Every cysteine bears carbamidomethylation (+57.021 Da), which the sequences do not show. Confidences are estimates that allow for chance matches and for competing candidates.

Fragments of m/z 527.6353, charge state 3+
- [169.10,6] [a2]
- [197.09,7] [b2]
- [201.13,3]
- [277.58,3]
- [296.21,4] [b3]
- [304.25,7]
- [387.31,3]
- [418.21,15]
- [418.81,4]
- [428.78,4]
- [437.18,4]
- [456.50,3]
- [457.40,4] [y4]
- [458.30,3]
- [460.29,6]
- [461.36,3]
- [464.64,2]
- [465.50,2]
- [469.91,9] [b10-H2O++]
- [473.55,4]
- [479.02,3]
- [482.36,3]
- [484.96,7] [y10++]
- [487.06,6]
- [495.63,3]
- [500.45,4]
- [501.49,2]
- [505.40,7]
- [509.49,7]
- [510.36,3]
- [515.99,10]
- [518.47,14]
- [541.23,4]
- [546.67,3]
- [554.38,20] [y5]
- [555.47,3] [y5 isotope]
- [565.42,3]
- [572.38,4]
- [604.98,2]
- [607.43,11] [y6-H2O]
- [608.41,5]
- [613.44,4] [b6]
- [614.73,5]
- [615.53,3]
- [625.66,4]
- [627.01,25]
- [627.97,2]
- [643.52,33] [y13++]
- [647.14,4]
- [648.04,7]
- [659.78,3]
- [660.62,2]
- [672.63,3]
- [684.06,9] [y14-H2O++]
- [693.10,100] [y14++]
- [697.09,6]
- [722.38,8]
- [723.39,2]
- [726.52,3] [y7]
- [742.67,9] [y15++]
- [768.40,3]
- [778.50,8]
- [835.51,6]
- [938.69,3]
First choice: PVVGFIGGQTAPPGKR - firm, 99%
Formula: C72H117N21O19
Error: +0.4 ppm
From protein: Succinate--CoA ligase [ADP-forming] subunit alpha (sucD, P66866)
Organism: Staphylococcus aureus
Precursor neutral mass: 1579.884 Da

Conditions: Taxonomy: Staphylococcus aureus subsp. aureus str. Newman. Recorded for this sample: strain: Newman; material: cells; medium: chemically defined medium without methionine; treatment: methionine addition after methionine deprivation; dose: 10 mM methionine; time: 60 min after methionine addition; method: Orbitrap Elite, label-free. The enzyme used for digestion was trypsin. Fragmentation technique: CID. Fragment m/z values are accurate only to about 0.5.